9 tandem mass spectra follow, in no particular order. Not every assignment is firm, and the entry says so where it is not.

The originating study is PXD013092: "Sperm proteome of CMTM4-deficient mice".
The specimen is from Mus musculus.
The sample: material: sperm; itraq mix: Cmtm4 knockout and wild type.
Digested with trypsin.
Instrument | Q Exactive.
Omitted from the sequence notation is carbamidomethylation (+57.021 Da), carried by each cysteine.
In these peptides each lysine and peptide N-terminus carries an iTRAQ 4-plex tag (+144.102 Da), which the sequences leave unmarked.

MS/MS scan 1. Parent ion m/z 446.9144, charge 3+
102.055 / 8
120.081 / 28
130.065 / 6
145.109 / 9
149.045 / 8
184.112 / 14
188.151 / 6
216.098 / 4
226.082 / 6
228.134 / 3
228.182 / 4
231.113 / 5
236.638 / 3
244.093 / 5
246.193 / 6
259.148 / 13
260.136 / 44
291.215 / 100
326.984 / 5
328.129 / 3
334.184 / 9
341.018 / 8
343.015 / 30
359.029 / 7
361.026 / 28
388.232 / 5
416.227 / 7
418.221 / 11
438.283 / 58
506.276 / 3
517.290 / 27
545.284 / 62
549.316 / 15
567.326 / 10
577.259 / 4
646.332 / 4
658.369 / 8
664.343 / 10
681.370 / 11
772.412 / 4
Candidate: DWVLNEFK (prob. 0.99)
Error: -0.7 ppm
Fragment assignments: y1 at 291.22, b3 at 545.28, y2 at 438.28, b1 at 260.14, immonium F at 120.08, a3 at 517.29, y3-H2O at 549.32, y4 at 681.37, a2 at 418.22, y4-NH3 at 664.34, y3 at 567.33, cleaved tag at 145.11, b4 at 658.37, immonium E at 102.06, internal NE-H2O at 226.08, internal NE at 244.09, internal NE-CO at 216.10, b5 at 772.41, internal LN at 228.13

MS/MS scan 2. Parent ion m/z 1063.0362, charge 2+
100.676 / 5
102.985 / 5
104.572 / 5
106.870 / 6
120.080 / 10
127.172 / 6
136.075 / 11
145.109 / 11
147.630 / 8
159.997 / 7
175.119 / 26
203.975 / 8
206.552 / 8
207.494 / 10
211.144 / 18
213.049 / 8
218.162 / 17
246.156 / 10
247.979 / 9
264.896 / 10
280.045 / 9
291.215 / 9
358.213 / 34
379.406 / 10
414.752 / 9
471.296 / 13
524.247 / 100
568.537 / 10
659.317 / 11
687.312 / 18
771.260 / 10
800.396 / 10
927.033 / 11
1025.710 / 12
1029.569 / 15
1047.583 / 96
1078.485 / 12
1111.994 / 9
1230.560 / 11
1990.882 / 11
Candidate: TYDYLYDPLFIVSSER (prob. 0.90)
Error: +1.9 ppm
Fragment assignments: b3 at 524.25, y9 at 1047.58, internal PLF at 358.21, y1 at 175.12, b4 at 687.31, internal PL at 211.14, a1 at 218.16, y9-H2O at 1029.57, internal PLFI at 471.30, b7 at 1078.49, immonium Y at 136.08, cleaved tag at 145.11, a4 at 659.32, b1 at 246.16, b5 at 800.40, immonium F at 120.08

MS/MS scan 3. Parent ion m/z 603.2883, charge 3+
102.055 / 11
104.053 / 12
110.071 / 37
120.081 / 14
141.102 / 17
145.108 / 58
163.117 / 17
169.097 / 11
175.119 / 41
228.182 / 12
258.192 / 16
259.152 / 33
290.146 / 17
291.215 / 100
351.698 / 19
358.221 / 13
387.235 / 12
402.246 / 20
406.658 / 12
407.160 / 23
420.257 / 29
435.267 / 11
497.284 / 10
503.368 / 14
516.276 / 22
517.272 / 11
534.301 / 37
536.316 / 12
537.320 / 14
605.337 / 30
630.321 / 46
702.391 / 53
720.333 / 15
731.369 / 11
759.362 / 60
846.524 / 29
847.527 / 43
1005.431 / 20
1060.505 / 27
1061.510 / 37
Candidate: LEENEMDTPANEK (prob. 0.90)
Error: -6.6 ppm
Fragment assignments: y1 at 291.22, b5 at 759.36, cleaved tag at 145.11, y5 at 702.39, b4 at 630.32, y3 at 534.30, y4 at 605.34, y2 at 420.26, b3 at 516.28, y2-H2O at 402.25, b7 at 1005.43, y5++ at 351.70, internal PA-CO at 141.10, b1 at 258.19, immonium M at 104.05, b2 at 387.24, y3-NH3 at 517.27, immonium E at 102.06, a5 at 731.37, internal PA at 169.10

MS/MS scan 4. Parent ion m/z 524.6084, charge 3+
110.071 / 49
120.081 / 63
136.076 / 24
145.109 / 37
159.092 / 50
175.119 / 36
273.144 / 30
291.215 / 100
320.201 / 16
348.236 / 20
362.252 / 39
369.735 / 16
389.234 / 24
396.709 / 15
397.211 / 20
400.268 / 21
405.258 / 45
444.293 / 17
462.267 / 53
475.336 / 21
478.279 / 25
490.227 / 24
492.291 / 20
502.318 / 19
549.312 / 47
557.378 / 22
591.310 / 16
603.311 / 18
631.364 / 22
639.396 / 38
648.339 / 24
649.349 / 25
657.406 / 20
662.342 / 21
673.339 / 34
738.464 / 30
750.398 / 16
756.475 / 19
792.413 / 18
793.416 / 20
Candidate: ETDLLQHLSESR (prob. 0.65); LYQDCCLIAK (prob. 0.05)
Another sequence also explains some of the peaks.
Fragment assignments under the best match: immonium H at 110.07, cleaved tag at 145.11, y1 at 175.12, b3 at 490.23, b4 at 603.31, y5 at 591.31

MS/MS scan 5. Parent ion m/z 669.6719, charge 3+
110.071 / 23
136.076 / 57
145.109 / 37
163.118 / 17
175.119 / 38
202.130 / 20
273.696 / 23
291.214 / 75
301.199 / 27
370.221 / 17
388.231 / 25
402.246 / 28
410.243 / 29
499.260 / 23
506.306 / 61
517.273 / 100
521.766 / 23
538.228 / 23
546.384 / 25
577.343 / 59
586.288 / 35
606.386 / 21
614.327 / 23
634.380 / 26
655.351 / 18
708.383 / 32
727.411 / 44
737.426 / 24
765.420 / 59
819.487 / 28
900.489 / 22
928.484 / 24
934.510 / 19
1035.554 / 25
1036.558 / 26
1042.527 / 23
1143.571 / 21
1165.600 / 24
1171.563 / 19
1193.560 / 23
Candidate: RFSVMYNEQMASQK (prob. 0.99)
Error: -0.9 ppm
Fragment assignments: y1 at 291.21, y3 at 506.31, y4 at 577.34, b5 at 765.42, immonium Y at 136.08, cleaved tag at 145.11, b8++ at 586.29, y5 at 708.38, y2-NH3 at 402.25, b4 at 634.38, b6 at 928.48, a5 at 737.43, b7++ at 521.77, b7 at 1042.53, a6 at 900.49, a8 at 1143.57, a4 at 606.39, b8 at 1171.56

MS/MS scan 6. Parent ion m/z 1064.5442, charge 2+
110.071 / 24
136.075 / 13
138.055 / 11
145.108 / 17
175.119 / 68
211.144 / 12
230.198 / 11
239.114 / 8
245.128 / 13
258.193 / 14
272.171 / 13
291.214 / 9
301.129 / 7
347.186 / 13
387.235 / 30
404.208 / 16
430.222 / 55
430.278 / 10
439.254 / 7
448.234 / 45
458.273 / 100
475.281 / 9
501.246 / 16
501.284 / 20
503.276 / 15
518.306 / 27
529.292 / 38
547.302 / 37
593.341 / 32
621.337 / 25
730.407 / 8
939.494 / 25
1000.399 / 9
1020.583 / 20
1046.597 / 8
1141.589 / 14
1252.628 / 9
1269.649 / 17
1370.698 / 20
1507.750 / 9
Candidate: LEAYHTQTTPLVEYYR (prob. 0.99)
Error: -0.9 ppm
Fragment assignments: b3 at 458.27, y1 at 175.12, a4 at 593.34, b2 at 387.24, b4 at 621.34, y7 at 939.49, immonium H at 110.07, y11 at 1370.70, cleaved tag at 145.11, y10 at 1269.65, y3 at 501.25, y9 at 1141.59, b1 at 258.19, immonium Y at 136.08, internal PL at 211.14, a1 at 230.20, a3 at 430.28, y10-NH3 at 1252.63, y12 at 1507.75, internal HT at 239.11, internal PLVE at 439.25, internal YH at 301.13

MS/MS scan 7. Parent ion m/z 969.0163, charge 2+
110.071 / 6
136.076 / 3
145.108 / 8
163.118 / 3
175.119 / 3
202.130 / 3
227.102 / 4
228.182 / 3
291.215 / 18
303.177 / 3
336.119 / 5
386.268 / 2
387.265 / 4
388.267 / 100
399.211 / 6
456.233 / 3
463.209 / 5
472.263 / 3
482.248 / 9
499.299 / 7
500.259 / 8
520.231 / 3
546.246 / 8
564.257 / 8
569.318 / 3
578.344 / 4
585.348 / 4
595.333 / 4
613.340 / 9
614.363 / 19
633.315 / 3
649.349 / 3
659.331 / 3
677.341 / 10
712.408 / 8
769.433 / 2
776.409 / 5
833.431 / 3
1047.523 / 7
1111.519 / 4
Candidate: GM[Oxidation]NTLVGYDLVPEPK (prob. 0.99)
Error: -2.0 ppm
Fragment assignments: y2 at 388.27, y4 at 614.36, y1 at 291.22, b5 at 677.34, b5-CH4SO at 613.34, b4 at 564.26, b4-CH4SO at 500.26, cleaved tag at 145.11, b4-H2O at 546.25, b6-CH4SO at 712.41, b9-CH4SO at 1047.52, y3-H2O at 499.30, b3-CH4SO at 399.21, b6 at 776.41, internal GYD at 336.12, b3 at 463.21, internal PE at 227.10, b9 at 1111.52, a5 at 649.35, immonium Y at 136.08, b7 at 833.43, b5-H2O at 659.33, b1 at 202.13, b7-CH4SO at 769.43

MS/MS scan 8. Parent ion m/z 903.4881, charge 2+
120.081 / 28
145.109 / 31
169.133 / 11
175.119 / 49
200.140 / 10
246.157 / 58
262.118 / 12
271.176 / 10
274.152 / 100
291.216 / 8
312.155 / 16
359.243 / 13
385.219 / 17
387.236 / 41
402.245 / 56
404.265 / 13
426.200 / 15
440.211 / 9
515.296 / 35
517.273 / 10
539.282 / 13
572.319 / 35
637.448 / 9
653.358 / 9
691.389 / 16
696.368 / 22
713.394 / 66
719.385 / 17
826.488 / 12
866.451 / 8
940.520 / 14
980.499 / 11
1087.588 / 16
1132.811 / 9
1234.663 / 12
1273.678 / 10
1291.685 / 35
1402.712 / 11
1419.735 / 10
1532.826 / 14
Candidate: EIQGFFNIPVDNLR (prob. 0.99)
Error: +1.3 ppm
Fragment assignments: b1 at 274.15, y6 at 713.39, a1 at 246.16, y3 at 402.25, y1 at 175.12, b2 at 387.24, y11 at 1291.69, b4 at 572.32, b3 at 515.30, cleaved tag at 145.11, immonium F at 120.08, y6-NH3 at 696.37, b5 at 719.39, y3-NH3 at 385.22, internal PVD at 312.16, y9 at 1087.59, a5 at 691.39, internal PVDN at 426.20, y8 at 940.52, y13 at 1532.83, a2 at 359.24, internal PVDNL at 539.28, internal FN at 262.12, y10 at 1234.66, y7 at 826.49, y12-NH3 at 1402.71, b7 at 980.50, y12 at 1419.74, y2-NH3 at 271.18, y11-H2O at 1273.68, y4 at 517.27, b6 at 866.45

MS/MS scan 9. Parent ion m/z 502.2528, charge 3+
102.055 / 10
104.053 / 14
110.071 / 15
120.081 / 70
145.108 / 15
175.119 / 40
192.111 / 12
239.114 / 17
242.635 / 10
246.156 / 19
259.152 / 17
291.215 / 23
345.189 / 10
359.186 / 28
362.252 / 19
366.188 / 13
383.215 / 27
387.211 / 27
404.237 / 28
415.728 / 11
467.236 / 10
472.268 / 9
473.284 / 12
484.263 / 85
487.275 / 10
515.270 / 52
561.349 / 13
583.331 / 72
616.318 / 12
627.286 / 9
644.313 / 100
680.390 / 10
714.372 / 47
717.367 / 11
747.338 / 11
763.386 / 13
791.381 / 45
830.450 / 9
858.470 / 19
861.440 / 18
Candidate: NQQEFMVTHAR (prob. 0.99)
Error: -0.6 ppm
Fragment assignments: b4 at 644.31, y4 at 484.26, y5 at 583.33, immonium F at 120.08, b3 at 515.27, y6 at 714.37, b5 at 791.38, y1 at 175.12, b2 at 387.21, y3 at 383.22, y2 at 246.16, y7 at 861.44, internal TH at 239.11, b1 at 259.15, immonium H at 110.07, cleaved tag at 145.11, immonium M at 104.05, y3-NH3 at 366.19, a5 at 763.39, y3++ at 192.11, a4 at 616.32, y4-NH3 at 467.24, immonium E at 102.06, y4++ at 242.64, a3 at 487.28, b4-NH3 at 627.29